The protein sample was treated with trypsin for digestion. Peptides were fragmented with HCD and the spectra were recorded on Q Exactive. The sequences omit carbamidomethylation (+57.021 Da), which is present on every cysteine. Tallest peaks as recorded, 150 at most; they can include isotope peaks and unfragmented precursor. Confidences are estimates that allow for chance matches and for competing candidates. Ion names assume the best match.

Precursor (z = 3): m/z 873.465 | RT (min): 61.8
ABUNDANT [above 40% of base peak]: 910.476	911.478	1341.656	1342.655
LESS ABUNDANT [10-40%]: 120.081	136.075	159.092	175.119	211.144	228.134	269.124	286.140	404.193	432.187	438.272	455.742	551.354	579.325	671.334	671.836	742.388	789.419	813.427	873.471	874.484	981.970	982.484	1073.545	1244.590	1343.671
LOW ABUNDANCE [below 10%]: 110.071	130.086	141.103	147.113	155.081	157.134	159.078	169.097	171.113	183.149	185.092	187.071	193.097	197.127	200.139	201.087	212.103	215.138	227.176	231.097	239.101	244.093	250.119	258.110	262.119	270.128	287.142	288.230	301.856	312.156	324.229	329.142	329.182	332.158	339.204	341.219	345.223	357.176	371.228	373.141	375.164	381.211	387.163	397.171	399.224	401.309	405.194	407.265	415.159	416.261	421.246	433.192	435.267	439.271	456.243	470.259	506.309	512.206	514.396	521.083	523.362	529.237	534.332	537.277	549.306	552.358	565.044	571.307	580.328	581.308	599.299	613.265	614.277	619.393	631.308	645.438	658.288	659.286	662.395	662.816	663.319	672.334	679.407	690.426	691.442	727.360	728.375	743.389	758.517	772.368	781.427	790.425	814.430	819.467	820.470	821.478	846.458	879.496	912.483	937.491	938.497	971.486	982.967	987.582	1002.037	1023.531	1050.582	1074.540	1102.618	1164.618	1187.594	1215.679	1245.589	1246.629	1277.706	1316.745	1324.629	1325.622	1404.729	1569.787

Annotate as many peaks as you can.
y1 175.119, y3 345.223, y4 416.261, y5 579.325, y6 742.388, y7 813.427, y8 910.476, y8++ 455.742, y9 1073.545, y9++ 537.277, y10 1187.594, y11 1244.590, y12 1341.656, y12++ 671.334, b3 286.140, b4 399.224, b5 470.259, b6 599.299, b7 727.360, b9 937.491, b10 1050.582, b11 1164.618, b12 1277.706, y12-NH3 1324.629, y12-NH3++ 662.816, b4-H2O 381.211, a4 371.228, a6 571.307, PA-CO internal 141.103, PG internal 155.081, PA internal 169.097, AV internal 171.113, PL-CO internal 183.149, LN-CO internal 200.139, AE internal 201.087, PL internal 211.144, LL internal 227.176, LN internal 228.134, EQ internal 258.110, PGN internal 269.124, PLL internal 324.229, YPA internal 332.158, QPL internal 339.204, LLN internal 341.219, NYP internal 375.164, PGNY internal 432.187, PLLN internal 438.272, PGNYP internal 529.237, PLLNI internal 551.354, Y immonium 136.075, PGN internal iso1 270.128, b3 iso1 287.142, PGNY internal iso1 433.192, PLLN internal iso1 439.271, y8++ iso1 456.243, PLLNI internal iso1 552.358, y5 iso1 580.328, y12-NH3++ iso1 663.319, y12++ iso1 671.836, y12++ iso2 672.334, y6 iso1 743.389, y7 iso1 814.430, y8 iso1 911.478, y8 iso2 912.483, y9 iso1 1074.540, y11 iso1 1245.589, y12-NH3 iso1 1325.622, y12 iso1 1342.655

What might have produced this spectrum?
GDLLAEQPLLNIPGNYPAYYAAVR
Match confidence: 90%